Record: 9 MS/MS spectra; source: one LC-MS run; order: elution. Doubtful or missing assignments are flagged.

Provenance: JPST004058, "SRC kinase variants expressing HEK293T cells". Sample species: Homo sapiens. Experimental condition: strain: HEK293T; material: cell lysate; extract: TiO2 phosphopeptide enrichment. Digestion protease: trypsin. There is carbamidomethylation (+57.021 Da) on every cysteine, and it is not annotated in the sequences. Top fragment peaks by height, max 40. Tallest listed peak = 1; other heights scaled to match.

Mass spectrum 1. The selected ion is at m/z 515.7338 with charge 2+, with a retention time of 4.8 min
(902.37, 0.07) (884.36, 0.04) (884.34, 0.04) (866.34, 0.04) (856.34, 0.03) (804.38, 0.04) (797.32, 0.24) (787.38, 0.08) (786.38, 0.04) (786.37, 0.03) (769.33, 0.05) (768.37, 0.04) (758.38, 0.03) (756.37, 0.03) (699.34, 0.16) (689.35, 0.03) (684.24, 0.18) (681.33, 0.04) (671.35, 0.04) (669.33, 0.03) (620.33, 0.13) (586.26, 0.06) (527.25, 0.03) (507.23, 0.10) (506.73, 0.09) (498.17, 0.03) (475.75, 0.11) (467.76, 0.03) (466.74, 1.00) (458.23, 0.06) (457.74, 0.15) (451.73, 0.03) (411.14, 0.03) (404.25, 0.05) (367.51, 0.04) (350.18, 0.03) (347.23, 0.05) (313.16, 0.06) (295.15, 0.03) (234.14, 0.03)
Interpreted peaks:
y2 +SK	234.14
y3 +L	347.23
y4 +G	404.25
y6 +SE	620.33
b3 +RSS[Phospho]	411.14
b4 +S	498.17
b6 +EG	684.24
b7 +L	797.32
b8 +S	884.36
y7-H3PO4	689.35
y7-H2O	769.33
y8-H2O	856.34
b3-H3PO4	313.16
b6-H3PO4	586.26
b7-H3PO4	699.34
b7-H3PO4(2+)	350.18
b8-H3PO4	786.37
b8-H2O	866.34
p-H3PO4(2+)	466.74
p-H2O(2+)	506.73
p-H2O(2+) M+1	507.23
Top candidate: RSS[Phospho]SEGLSK
P(correct): 75%
Alternative assignments: RS[Phospho]SSEGLSK 25%

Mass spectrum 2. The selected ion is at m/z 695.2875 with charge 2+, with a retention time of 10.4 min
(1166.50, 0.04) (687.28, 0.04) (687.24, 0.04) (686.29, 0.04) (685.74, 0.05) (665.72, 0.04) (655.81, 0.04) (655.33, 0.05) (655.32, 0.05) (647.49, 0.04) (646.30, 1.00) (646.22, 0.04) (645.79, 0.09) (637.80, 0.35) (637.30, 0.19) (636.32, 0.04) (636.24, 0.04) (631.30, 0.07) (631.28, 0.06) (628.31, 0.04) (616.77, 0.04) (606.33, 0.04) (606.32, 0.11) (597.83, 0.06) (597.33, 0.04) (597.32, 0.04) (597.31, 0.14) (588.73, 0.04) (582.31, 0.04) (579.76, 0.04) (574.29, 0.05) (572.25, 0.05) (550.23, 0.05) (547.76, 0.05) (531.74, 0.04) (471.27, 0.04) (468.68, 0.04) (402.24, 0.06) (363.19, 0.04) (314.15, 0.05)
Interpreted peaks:
y4	402.24
y5-H3PO4	471.27
b3-H3PO4	363.19
b6-H3PO4	636.32
p-H3PO4(2+)	646.30
p-H2O(2+)	686.29
Top candidate: S[Phospho]HRSSVSS[Phospho]VGAR
P(correct): 45%
Alternative assignments: S[Phospho]HRSSVS[Phospho]SVGAR 10%; SHRS[Phospho]SVSS[Phospho]VGAR 10%; SHRSS[Phospho]VSS[Phospho]VGAR 10%; something unlisted 25%

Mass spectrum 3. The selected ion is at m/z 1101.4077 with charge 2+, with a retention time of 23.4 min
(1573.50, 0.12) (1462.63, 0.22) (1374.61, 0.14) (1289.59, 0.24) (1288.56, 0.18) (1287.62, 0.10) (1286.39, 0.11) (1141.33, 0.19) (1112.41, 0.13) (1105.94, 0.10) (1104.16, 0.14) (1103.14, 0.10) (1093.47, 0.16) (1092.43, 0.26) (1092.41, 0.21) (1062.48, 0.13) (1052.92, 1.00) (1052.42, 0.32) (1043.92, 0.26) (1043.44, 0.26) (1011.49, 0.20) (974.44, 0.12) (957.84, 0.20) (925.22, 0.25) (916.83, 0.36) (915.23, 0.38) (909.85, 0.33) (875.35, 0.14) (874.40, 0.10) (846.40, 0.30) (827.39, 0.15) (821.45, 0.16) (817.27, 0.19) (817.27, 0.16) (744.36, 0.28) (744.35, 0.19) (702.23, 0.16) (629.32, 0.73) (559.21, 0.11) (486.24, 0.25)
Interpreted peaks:
y6	629.32
y7 +D	744.36
y9 +ET	974.44
y17(2+)	957.84
b7	915.23
b9 +PE	1141.33
b13	1573.50
y8-H2O	827.39
b6-H3PO4	702.23
b7-H3PO4	817.27
p-H3PO4(2+)	1052.42
p-H2O(2+)	1092.41
Top candidate: TWDDDS[Phospho]DPESETDPDAQAK
P(correct): 75%
Alternative assignments: T[Phospho]WDDDSDPESETDPDAQAK 5%; TWDDDSDPES[Phospho]ETDPDAQAK 5%

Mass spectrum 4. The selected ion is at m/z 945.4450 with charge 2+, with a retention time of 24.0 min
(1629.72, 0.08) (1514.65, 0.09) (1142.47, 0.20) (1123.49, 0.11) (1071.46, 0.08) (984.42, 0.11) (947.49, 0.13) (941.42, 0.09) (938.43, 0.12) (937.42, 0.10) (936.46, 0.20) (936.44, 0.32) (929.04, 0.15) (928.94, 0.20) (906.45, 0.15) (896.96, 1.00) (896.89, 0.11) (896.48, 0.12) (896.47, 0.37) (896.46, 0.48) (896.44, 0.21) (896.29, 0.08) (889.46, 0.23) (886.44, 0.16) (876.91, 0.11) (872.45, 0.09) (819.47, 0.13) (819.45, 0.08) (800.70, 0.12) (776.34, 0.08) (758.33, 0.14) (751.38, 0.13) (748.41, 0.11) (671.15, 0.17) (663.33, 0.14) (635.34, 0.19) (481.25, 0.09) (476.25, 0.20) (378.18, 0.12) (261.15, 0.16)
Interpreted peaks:
y2 +NK	261.15
y6	663.33
y9 +PGS[Phospho]	984.42
y11 +AS	1142.47
y16(2+)	876.91
b6	748.41
b7 +A	819.45
b15	1629.72
y9-H3PO4	886.44
b8-NH3	889.46
p-H3PO4(2+)	896.46
p-H2O(2+)	936.44
Top candidate: HQQQLLASPGS[Phospho]STVDNK
P(correct): 70%
Alternative assignments: HQQQLLASPGSS[Phospho]TVDNK 10%; HQQQLLAS[Phospho]PGSSTVDNK 5%; something unlisted 15%

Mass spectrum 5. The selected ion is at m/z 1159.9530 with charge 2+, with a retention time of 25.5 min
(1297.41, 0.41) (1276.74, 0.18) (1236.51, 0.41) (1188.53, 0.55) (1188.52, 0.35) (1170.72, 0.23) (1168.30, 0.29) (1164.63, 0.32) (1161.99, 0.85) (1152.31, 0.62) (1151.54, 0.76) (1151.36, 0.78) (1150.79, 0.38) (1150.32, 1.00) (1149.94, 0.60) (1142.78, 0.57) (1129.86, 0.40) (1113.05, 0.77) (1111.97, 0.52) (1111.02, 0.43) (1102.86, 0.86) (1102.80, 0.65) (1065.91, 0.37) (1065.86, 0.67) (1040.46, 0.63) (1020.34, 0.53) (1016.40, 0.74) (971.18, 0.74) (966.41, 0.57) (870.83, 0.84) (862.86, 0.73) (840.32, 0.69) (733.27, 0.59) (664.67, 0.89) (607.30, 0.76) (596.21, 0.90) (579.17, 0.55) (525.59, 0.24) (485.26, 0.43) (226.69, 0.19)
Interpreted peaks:
y5	607.30
y10	1151.54
y15(2+)	862.86
b12	1297.41
Top candidate: YGGDSDHPS[Phospho]DGETSVQPMMTK
P(correct): 25%
Alternative assignments: YGGDSDHPSDGETS[Phospho]VQPMMTK 20%; something unlisted 55%

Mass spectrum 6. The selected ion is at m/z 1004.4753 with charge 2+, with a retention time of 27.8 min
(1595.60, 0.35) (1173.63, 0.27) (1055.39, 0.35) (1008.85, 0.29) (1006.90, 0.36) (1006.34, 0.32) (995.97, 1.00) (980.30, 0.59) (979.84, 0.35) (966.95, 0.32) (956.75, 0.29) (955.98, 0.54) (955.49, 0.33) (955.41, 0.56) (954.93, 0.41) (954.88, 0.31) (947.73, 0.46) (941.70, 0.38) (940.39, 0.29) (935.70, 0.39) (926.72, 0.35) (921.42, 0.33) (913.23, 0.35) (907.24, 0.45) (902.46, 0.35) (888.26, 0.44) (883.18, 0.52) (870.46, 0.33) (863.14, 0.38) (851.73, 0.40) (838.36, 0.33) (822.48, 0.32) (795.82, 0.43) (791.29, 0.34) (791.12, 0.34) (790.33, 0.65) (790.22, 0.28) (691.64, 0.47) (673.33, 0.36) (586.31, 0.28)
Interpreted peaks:
b6	586.31
p-H3PO4(2+)	955.49
p-NH3(2+)	995.97
p-H3PO4(2+) M+1	955.98
Top candidate: SGRSPTGNT[Phospho]PPVIDSVSEK
P(correct): 30%
Alternative assignments: S[Phospho]GRSPTGNTPPVIDSVSEK 20%; SGRS[Phospho]PTGNTPPVIDSVSEK 5%; something unlisted 45%

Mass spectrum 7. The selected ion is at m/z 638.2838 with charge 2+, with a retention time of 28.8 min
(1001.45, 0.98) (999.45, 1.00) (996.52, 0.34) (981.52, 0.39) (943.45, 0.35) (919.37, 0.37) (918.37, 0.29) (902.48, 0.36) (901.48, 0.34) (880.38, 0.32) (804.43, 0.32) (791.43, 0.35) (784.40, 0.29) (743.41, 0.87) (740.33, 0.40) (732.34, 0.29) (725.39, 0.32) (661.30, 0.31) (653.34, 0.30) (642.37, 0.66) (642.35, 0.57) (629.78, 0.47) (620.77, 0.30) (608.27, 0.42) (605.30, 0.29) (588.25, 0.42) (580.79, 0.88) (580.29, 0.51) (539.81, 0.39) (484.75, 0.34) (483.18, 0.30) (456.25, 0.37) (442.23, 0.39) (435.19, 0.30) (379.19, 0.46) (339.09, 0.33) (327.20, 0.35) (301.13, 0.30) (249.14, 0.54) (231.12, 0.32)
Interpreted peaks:
y6	740.33
y9 +GTT	999.45
b4	435.19
y4-H2O	442.23
y6-H3PO4	642.35
y7-H3PO4	743.41
y9-H3PO4	901.48
p-NH3(2+)	629.78
int TTS[Phospho]L	483.18
y9-H3PO4 M+1	902.48
Top candidate: FEGTTS[Phospho]LGEVR
P(correct): 90%

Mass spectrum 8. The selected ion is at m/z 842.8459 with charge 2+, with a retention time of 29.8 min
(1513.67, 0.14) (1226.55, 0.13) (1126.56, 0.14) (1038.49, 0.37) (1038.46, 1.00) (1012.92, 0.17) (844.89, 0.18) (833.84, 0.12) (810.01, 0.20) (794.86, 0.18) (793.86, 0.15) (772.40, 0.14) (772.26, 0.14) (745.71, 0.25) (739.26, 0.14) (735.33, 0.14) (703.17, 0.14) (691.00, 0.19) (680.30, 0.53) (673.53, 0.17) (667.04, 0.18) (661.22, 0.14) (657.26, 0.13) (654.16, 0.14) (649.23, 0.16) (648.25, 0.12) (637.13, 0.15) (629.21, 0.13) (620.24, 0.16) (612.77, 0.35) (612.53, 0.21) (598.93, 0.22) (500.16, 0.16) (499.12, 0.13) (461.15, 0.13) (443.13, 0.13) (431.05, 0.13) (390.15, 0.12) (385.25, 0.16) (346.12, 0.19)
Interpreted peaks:
y3 +PLR	385.25
y10	1038.46
y11(2+) +W	612.77
b3 +EES	346.12
b4 +D	461.15
y8-H3PO4	772.40
y11-H3PO4	1126.56
b5-H2O	629.21
p-H3PO4(2+)	793.86
p-H2O(2+)	833.84
Top candidate: EESDWPASGSSS[Phospho]PLR
P(correct): 55%
Alternative assignments: EESDWPASGS[Phospho]SSPLR 15%; EESDWPASGSS[Phospho]SPLR 10%; EESDWPAS[Phospho]GSSSPLR 10%

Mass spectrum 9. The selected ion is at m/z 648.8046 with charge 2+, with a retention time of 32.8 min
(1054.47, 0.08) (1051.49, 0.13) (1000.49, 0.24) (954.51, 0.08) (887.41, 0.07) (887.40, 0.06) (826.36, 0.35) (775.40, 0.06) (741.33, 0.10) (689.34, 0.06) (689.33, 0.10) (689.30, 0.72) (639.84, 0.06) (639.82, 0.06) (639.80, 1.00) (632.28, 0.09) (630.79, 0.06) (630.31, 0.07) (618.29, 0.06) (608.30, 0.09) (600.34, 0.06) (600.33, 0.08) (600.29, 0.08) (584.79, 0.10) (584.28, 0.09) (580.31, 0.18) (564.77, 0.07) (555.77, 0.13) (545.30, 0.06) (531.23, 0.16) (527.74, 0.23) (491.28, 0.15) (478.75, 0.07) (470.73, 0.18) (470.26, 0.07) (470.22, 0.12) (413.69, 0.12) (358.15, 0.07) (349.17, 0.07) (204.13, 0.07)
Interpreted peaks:
y4	632.28
y5 +G	689.30
y6 +H	826.36
y6(2+)	413.69
y7(2+) +L	470.22
y8 +D	1054.47
y8(2+)	527.74
y9(2+) +L	584.28
b3 +ELD	358.15
b5 +LH	608.30
a5	580.31
p-H2O(2+)	639.80
Top candidate: ELDLHGLY[Phospho]TR
P(correct): 99%